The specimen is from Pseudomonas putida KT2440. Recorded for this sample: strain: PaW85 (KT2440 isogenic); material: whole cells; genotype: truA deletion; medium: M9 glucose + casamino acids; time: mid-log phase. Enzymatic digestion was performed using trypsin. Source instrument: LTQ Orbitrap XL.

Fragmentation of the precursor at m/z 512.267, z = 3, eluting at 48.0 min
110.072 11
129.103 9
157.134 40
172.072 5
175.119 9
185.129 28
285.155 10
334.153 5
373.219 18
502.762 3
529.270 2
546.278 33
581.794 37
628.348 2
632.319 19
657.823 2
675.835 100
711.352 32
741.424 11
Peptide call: LASTASSGDSEVRVR, 99%
Monoisotopic mass: 1533.7747 Da
Share of listed intensity explained: 85%
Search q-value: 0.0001
Source protein: Lipoprotein (PP_1238, Q88NH1)
Residues: 158-172
Protein's organism: Pseudomonas putida
Residues whose order the peaks leave open: S7-D9, S10-V14
Ion assignments: y13(2+) 675.835, a2 157.134, y11(2+) 581.794, y10(2+) 546.278, y14(2+) 711.352, b2 185.129, y12(2+) 632.319, y6(2+) 373.219, y1 175.119, y9(2+) 502.762